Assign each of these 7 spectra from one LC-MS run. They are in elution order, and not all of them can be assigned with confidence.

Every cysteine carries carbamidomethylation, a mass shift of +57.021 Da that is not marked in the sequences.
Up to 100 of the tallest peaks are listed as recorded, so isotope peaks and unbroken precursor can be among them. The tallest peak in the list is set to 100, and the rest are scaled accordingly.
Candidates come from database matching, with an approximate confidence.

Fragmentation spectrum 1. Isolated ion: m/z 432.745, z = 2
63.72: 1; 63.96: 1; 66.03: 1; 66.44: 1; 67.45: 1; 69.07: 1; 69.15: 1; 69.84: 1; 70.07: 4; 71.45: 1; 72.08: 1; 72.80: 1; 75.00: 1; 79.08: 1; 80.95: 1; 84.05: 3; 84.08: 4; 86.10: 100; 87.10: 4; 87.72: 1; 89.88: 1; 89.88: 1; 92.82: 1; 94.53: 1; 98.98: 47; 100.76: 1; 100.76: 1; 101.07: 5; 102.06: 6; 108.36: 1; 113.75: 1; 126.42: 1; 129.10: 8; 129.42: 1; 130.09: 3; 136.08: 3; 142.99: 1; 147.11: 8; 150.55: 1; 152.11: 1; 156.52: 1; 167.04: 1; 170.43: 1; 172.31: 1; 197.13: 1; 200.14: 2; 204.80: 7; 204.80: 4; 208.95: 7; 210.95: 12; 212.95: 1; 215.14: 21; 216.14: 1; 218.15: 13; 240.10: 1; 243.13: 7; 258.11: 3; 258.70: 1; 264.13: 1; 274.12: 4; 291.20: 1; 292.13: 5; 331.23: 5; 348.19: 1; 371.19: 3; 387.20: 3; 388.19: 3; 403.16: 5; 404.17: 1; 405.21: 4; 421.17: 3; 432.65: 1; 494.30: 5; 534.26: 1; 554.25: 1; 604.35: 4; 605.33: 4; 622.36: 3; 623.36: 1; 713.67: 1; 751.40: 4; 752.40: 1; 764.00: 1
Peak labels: {"147.11": "y1", "218.15": "y2", "331.23": "y3", "494.30": "y4", "622.36": "y5", "243.13": "b2", "371.19": "b3", "534.26": "b4", "129.10": "y1-H2O", "130.09": "y1-NH3", "200.14": "y2-H2O", "605.33": "y5-NH3", "102.06": "a1", "215.14": "a2", "264.13": "QY-CO internal", "292.13": "QY internal", "348.19": "YIA internal", "405.21": "LQY internal", "84.05": "imm E-H2O", "84.08": "imm K-NH3", "86.10": "imm L/I", "101.07": "imm Q", "136.08": "imm Y", "87.10": "imm L/I isotope", "216.14": "a2 isotope", "623.36": "y5 isotope"}
Sequence: ELQYIAK
ID confidence: 90%
Alternatives: none found
Measured neutral mass: 863.475 Da

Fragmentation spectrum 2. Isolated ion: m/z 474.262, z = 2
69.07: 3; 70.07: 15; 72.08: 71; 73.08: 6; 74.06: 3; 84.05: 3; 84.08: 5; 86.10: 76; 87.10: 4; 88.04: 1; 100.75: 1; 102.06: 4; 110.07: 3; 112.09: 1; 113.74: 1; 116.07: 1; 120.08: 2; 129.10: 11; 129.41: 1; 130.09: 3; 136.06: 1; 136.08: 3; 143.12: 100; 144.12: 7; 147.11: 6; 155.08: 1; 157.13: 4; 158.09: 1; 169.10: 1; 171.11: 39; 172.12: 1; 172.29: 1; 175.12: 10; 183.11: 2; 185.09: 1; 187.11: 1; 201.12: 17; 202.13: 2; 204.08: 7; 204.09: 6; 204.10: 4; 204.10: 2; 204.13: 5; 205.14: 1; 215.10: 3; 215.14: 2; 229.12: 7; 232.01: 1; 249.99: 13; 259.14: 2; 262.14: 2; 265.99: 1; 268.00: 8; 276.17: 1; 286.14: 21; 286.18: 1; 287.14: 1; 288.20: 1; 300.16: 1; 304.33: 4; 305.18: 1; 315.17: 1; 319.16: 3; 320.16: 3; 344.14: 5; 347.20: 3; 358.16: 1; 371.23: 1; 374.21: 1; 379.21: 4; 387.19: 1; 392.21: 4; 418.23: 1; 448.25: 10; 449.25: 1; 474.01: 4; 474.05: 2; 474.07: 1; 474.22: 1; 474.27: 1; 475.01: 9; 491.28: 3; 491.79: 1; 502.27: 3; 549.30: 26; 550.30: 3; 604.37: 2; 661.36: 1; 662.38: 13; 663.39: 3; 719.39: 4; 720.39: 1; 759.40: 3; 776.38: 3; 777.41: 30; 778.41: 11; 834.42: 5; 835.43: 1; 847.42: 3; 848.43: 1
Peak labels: {"175.12": "y1", "276.17": "y2", "347.20": "y3", "448.25": "y4", "549.30": "y5", "662.38": "y6", "777.41": "y7", "171.11": "b2", "286.14": "b3", "158.09": "y1-NH3", "259.14": "y2-NH3", "759.40": "y7-H2O", "143.12": "a2", "187.11": "VD-CO internal", "201.12": "DL-CO internal", "215.10": "VD internal", "215.14": "LT internal", "229.12": "DL internal", "72.08": "imm V", "74.06": "imm T", "86.10": "imm L/I", "88.04": "imm D", "112.09": "imm R-NH3", "73.08": "imm V isotope", "87.10": "imm L/I isotope", "144.12": "a2 isotope", "172.12": "b2 isotope", "202.13": "DL-CO internal isotope", "287.14": "b3 isotope", "449.25": "y4 isotope", "550.30": "y5 isotope", "663.39": "y6 isotope", "778.41": "y7 isotope"}
Sequence: AVDLTTATR
ID confidence: 98%
Alternatives: none found
Measured neutral mass: 946.509 Da

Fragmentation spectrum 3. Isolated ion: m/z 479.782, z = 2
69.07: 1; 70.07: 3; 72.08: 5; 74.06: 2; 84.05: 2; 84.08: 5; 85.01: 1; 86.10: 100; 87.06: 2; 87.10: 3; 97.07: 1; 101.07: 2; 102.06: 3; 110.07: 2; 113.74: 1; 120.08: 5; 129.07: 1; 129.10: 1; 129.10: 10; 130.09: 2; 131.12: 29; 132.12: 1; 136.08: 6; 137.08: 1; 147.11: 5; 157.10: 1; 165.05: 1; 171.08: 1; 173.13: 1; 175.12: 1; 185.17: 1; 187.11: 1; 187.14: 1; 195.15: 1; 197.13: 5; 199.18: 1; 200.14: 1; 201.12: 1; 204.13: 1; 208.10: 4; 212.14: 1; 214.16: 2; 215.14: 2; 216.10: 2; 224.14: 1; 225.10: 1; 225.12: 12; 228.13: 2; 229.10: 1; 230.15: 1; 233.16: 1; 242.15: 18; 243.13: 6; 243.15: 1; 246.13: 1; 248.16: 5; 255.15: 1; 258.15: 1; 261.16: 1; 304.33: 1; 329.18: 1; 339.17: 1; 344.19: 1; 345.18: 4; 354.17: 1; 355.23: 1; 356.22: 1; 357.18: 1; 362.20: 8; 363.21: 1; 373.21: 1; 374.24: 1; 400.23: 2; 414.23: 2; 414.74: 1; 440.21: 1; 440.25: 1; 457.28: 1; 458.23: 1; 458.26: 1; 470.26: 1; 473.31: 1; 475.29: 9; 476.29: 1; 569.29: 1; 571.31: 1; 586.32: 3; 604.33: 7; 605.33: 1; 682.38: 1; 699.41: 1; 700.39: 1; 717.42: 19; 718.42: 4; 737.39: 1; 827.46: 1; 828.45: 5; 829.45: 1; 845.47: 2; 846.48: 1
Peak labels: {"147.11": "y1", "248.16": "y2", "362.20": "y3", "475.29": "y4", "604.33": "y5", "717.42": "y6", "845.47": "y7", "242.15": "b2", "355.23": "b3", "129.10": "y1-H2O", "130.09": "y1-NH3", "230.15": "y2-H2O", "344.19": "y3-H2O", "345.18": "y3-NH3", "457.28": "y4-H2O", "458.26": "y4-NH3", "586.32": "y5-H2O", "699.41": "y6-H2O", "700.39": "y6-NH3", "827.46": "y7-H2O", "828.45": "y7-NH3", "414.23": "y7-H2O++", "224.14": "b2-H2O", "225.12": "b2-NH3", "214.16": "a2", "200.14": "LN-CO internal", "215.14": "LE-CO internal", "216.10": "NT internal", "228.13": "LN internal", "243.13": "LE internal", "329.18": "LNT internal", "339.17": "ELN-H2O internal", "356.22": "LEL internal", "357.18": "ELN internal", "458.23": "ELNT internal", "470.26": "LELN internal", "74.06": "imm T", "84.05": "imm E-H2O", "84.08": "imm K-NH3", "86.10": "imm L/I", "87.06": "imm N", "101.07": "imm Q", "102.06": "imm E", "87.10": "imm L/I isotope", "243.15": "b2 isotope", "363.21": "y3 isotope", "414.74": "y7-H2O++ isotope", "476.29": "y4 isotope", "605.33": "y5 isotope", "718.42": "y6 isotope", "829.45": "y7-NH3 isotope", "846.48": "y7 isotope"}
Sequence: LQLELNTK
ID confidence: 99%
Alternatives: none found
Measured neutral mass: 957.549 Da

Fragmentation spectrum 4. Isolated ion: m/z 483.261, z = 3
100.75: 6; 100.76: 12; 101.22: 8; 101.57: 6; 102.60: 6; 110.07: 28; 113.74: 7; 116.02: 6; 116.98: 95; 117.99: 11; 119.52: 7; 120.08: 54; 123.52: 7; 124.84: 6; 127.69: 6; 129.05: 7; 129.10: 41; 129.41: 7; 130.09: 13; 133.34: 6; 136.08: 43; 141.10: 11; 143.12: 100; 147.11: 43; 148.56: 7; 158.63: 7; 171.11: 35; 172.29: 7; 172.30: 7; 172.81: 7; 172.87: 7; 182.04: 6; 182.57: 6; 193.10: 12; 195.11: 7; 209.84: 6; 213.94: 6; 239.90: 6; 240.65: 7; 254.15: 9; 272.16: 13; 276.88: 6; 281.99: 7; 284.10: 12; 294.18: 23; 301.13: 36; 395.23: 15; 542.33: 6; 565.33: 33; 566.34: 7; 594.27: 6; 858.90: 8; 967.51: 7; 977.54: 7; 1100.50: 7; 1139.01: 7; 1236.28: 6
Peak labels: {"147.11": "y1", "294.18": "y2", "395.23": "y3", "565.33": "y5", "977.54": "y9", "171.11": "b2", "129.10": "y1-H2O", "130.09": "y1-NH3", "143.12": "a2", "254.15": "GLT-H2O internal", "272.16": "GLT internal", "301.13": "YH internal", "110.07": "imm H", "120.08": "imm F", "136.08": "imm Y", "566.34": "y5 isotope"}
Sequence: GLYHLNNAGLTFK
ID confidence: 95%
Alternatives: none found
Measured neutral mass: 1446.761 Da

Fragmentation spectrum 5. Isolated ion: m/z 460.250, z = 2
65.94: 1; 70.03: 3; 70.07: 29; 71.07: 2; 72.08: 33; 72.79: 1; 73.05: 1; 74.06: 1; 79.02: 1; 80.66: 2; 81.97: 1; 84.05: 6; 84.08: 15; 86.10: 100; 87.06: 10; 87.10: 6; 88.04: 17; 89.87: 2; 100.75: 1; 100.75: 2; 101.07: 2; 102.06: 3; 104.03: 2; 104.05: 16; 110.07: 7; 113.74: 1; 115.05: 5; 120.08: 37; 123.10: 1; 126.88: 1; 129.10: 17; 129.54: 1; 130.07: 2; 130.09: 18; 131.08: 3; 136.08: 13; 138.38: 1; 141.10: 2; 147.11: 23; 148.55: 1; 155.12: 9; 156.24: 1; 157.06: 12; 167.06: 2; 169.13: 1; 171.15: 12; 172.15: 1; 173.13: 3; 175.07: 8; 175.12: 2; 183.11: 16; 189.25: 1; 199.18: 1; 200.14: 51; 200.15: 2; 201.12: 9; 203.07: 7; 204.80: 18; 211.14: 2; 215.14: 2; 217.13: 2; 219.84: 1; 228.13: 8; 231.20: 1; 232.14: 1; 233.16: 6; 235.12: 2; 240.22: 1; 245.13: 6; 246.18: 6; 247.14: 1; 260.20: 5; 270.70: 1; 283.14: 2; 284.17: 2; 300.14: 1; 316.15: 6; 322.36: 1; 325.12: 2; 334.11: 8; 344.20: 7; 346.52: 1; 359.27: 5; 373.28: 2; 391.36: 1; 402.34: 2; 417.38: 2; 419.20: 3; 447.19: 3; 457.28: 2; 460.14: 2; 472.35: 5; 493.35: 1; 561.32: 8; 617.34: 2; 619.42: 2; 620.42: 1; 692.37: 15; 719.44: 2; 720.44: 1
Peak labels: {"147.11": "y1", "246.18": "y2", "359.27": "y3", "561.32": "y5", "692.37": "y6", "228.13": "b2", "129.10": "y1-H2O", "130.09": "y1-NH3", "87.06": "a1", "200.14": "a2", "175.07": "SD-CO internal", "203.07": "SD internal", "316.15": "SDL internal", "334.11": "MSD internal", "447.19": "LMSD internal", "72.08": "imm V", "84.08": "imm K-NH3", "86.10": "imm L/I", "88.04": "imm D", "104.05": "imm M", "87.10": "imm L/I isotope"}
Sequence: NLMSDLVK
ID confidence: 65%
Alternatives: none found
Measured neutral mass: 918.485 Da

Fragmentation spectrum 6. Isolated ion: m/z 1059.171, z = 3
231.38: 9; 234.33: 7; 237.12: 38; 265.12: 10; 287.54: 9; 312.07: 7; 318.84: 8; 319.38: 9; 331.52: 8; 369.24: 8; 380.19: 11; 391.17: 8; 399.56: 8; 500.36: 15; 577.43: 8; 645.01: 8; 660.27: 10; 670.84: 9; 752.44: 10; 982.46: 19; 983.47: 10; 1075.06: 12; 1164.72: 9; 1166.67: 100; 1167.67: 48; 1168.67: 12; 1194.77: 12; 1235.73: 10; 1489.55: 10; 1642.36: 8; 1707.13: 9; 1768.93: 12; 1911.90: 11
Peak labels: {"500.36": "y4", "752.44": "y6", "1166.67": "y10", "1768.93": "y16", "265.12": "b2", "237.12": "a2", "380.19": "PPAN internal", "1167.67": "y10 isotope", "1168.67": "y10 2nd isotope"}
Sequence: TYTANDMCAPPANGPSFVDPGFIHDVLLR
ID confidence: 60%
Alternatives: none found
Measured neutral mass: 3174.491 Da

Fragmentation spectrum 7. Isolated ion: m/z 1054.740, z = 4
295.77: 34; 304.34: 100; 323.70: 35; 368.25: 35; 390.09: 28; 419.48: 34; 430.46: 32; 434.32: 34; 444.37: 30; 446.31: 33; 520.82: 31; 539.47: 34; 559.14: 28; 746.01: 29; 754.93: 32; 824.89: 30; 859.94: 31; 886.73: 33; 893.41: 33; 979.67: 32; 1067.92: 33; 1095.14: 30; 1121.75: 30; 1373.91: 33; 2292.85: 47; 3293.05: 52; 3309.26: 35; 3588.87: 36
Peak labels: nothing assigned
Sequence: unknown
Measured neutral mass: 4214.931 Da

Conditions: Protein digestion was performed with trypsin. MS instrument: Q Exactive.